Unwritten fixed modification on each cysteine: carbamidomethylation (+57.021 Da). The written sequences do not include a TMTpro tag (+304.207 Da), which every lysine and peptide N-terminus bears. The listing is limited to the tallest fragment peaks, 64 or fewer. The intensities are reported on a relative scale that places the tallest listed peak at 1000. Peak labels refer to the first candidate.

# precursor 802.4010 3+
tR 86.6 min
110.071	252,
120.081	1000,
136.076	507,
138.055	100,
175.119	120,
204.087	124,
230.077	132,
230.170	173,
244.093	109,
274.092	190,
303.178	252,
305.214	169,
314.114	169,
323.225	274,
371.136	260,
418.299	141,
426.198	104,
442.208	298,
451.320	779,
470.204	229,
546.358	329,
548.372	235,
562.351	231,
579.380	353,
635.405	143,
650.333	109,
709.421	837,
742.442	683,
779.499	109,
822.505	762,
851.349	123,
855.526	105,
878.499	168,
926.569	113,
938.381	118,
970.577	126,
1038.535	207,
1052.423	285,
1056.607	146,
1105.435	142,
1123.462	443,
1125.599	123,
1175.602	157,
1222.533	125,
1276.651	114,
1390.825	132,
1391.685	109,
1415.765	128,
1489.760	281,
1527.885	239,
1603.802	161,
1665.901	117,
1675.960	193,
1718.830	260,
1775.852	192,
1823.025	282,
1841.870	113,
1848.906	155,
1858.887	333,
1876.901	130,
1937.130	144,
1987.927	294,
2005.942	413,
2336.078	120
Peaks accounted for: 175.119 y1 +R | 303.178 y2 +Q | 418.299 b1 +L | 546.358 b2 +Q | 709.421 b3 +Y | 822.505 b4 +L | 1056.607 b6 +FS | 1105.435 y10-17 | 120.081 F immonium | 136.076 Y immonium | 305.214 intact tag
Possible identities: {"LQYLFSQVANSGSQCDQR": "90%"}
PTMs: only the fixed ones | Share of listed intensity explained: 28% | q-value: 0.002 | From protein: Dystrophin-related protein 2 (Drp2, Q9EPA0) | Location: 512-529 | Organism: Rattus norvegicus | Observed mass: 2404.181 Da

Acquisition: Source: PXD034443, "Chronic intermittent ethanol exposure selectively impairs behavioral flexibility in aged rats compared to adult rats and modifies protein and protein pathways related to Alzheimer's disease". Organism(s): Rattus norvegicus. Recorded for this sample: material: hippocampus; time: young adult (8 weeks old at start); tmt mix: ethanol gavage and water gavage rats; fraction: 20. Proteolytic enzyme: trypsin. Recorded on Q Exactive HF.